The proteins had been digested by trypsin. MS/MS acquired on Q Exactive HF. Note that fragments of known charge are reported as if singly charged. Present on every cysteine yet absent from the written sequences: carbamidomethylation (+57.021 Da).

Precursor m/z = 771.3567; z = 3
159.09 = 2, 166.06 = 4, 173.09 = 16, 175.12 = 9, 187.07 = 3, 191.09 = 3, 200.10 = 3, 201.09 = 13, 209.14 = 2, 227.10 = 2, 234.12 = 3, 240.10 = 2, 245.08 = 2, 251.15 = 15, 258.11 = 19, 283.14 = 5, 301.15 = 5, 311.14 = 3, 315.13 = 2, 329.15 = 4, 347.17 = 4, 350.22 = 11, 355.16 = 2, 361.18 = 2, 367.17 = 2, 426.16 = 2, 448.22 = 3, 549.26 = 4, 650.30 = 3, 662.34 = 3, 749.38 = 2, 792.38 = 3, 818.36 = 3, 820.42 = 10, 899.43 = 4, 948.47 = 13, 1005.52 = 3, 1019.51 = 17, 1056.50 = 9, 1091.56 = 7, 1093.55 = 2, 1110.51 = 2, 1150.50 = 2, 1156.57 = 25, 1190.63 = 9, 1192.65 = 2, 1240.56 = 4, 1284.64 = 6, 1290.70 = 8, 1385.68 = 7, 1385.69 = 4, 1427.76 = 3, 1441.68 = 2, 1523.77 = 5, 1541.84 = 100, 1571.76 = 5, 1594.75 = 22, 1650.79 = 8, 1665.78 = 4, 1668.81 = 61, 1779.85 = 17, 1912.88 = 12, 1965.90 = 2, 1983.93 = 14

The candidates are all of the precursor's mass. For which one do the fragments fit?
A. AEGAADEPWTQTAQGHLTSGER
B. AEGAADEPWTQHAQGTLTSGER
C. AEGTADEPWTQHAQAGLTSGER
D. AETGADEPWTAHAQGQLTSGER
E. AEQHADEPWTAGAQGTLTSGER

B - AEGAADEPWTQHAQGTLTSGER.

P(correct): 0.99
Matched peaks:
y1: 175.12
y3: 361.18
y4: 448.22
y5: 549.26
y6: 662.34
y8: 820.42
y9: 948.47
y10: 1019.51
y11: 1156.57
y12: 1284.64
y13: 1385.68
y14: 1571.76
y15: 1668.81
y16^2+: 899.43
y17: 1912.88
y18: 1983.93
y20^2+: 1056.50
b2: 201.09
b3: 258.11
b4: 329.15
y15-H2O: 1650.79
y16-H2O: 1779.85
y18-H2O: 1965.90
b3-H2O: 240.10
b4-H2O: 311.14
a2: 173.09
a4: 301.15
internal-EG: 187.07
internal-AQ: 200.10
internal-EP: 227.10
internal-DE: 245.08
internal-GAAD: 315.13
internal-TQH: 367.17
internal-PWTQH: 650.30
imm W: 159.09